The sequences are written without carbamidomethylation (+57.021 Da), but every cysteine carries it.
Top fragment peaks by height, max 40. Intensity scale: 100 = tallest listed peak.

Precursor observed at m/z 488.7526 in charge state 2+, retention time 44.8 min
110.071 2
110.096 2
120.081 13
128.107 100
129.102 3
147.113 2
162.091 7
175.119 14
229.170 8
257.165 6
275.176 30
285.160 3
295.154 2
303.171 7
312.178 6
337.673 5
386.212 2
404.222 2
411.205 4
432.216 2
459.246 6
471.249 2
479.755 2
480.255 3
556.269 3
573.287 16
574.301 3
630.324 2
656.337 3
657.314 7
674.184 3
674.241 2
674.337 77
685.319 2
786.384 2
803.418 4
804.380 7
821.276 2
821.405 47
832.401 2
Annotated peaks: [(175.119, "y1"), (312.178, "y2"), (459.246, "y3"), (573.287, "y4"), (674.337, "y5"), (337.673, "y5++"), (821.405, "y6"), (411.205, "y6++"), (303.171, "b2"), (404.222, "b3"), (295.154, "y2-NH3"), (556.269, "y4-NH3"), (657.314, "y5-NH3"), (804.380, "y6-NH3"), (285.160, "b2-H2O"), (386.212, "b3-H2O"), (128.107, "a1"), (275.176, "a2"), (110.071, "Imm-H"), (120.081, "Imm-F")]
Leading candidate: (+42.01)-IFTNFHR
Confidence: 50%
Alternatives: (+42.01)-LFTNFHR [50%]

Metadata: In terms of species, the sample is from Homo sapiens. The digestion used trypsin. The technique used to fragment the peptides was HCD.